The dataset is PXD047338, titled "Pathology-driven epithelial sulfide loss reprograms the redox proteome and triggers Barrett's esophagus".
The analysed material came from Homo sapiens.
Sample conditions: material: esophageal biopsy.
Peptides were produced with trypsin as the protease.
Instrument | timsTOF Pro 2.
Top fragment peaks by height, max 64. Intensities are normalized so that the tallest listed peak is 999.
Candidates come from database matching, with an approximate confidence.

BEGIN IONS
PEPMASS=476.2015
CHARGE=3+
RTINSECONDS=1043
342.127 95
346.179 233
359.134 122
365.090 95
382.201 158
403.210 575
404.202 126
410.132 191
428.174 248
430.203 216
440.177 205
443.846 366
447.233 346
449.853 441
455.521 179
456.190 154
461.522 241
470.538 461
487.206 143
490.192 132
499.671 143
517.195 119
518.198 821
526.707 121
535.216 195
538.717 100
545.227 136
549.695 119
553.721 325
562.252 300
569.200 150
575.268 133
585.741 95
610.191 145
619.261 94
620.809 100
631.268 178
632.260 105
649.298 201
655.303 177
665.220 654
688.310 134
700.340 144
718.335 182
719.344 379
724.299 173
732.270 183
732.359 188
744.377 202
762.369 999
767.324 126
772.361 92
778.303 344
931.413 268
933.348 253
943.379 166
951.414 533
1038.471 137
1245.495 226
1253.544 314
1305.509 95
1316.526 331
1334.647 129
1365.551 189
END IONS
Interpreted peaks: 762.369: y7, 518.198: b4, 665.220: b5, 447.233: y4, 778.303: b6, 562.252: y5, 346.179: y3, 430.203: y4-NH3, 744.377: y7-H2O, 649.298: y6, 631.268: y6-H2O, 545.227: y5-NH3, 490.192: a4, 632.260: y6-NH3
Sequence: ELNHM[Oxidation]LSDTGNR plus an aluminium ion in place of three protons (+23.958 Da), site not determined
ID confidence: strong
Organism: Homo sapiens